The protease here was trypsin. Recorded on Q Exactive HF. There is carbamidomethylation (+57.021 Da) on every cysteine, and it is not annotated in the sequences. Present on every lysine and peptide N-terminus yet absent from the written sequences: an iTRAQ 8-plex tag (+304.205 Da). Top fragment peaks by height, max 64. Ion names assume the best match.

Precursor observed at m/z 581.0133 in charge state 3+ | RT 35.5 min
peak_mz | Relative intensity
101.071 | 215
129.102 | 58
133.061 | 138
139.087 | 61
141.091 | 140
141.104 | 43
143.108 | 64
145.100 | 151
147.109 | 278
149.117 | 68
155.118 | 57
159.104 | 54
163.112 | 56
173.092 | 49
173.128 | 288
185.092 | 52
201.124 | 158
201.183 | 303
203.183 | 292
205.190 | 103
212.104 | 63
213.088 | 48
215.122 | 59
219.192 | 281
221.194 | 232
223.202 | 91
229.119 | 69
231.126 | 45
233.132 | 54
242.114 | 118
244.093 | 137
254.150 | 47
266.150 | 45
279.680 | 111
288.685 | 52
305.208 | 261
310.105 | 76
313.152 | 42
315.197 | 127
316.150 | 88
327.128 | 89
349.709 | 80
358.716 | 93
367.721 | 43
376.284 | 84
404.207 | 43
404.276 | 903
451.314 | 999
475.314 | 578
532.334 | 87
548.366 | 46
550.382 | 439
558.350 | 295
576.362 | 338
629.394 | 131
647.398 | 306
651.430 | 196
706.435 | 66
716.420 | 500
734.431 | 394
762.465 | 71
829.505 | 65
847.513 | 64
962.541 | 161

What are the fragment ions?
y1 = 451.314; y2 = 550.382; y3 = 651.430; b1 = 404.276; b2 = 475.314; b3 = 576.362; b4 = 647.398; b5 = 734.431; b6 = 847.513; b7 = 962.541; y4-NH3 = 762.465; b3-H2O = 558.350; b4-H2O = 629.394; b5-H2O = 716.420; b6-H2O = 829.505; a1 = 376.284; a3 = 548.366; a5 = 706.435; int(AT) = 173.092; int(SL-CO) = 173.128; int(SL) = 201.124; int(LD) = 229.119; int(DQ) = 244.093; int(SLD) = 316.150; imm Q = 101.071

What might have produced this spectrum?
VATASLDQTVK 99%

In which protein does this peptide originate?
WD repeat-containing protein 18 (WDR18, A0A452DX62), residues 201 to 211; number of other genes with the same peptide: 1.